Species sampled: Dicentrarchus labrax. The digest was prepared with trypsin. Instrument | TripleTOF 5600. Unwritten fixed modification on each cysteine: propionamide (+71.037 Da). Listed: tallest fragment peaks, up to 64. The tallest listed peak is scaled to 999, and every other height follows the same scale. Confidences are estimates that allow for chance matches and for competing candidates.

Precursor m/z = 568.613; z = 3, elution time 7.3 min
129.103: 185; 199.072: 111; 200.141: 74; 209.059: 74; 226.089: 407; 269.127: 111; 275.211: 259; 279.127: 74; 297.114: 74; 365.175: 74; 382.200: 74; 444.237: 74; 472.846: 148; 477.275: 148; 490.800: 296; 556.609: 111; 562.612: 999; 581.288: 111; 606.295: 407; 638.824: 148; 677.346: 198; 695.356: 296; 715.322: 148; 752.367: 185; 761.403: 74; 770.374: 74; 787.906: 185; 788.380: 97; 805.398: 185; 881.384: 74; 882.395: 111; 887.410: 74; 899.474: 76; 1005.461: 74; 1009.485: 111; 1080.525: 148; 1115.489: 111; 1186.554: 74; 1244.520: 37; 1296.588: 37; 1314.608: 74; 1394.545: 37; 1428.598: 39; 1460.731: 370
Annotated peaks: p-H2O 3+ (562.612), y13 (1460.731), y12 2+ (695.356), y2 (275.211), y6 (677.346), y1-H2O (129.103), b7-H2O (752.367), y14 2+ (787.906), y7 (805.398), y4 (477.275), y11 2+ (638.824), b13 2+ (715.322), b10-H2O (1080.525), y10 2+ (581.288), b8-NH3 (882.395), b9-H2O (1009.485), y7-NH3 (788.380), b3-H2O (297.114), b7 (770.374), b12 (1314.608), b12-H2O (1296.588)
Proposed peptide: ENALDRAEQAESDKK - 50%; ENAIDRAEQAESDKK - 50%
The I/L forms fit the peaks equally well.
Precursor neutral mass: 1702.817 Da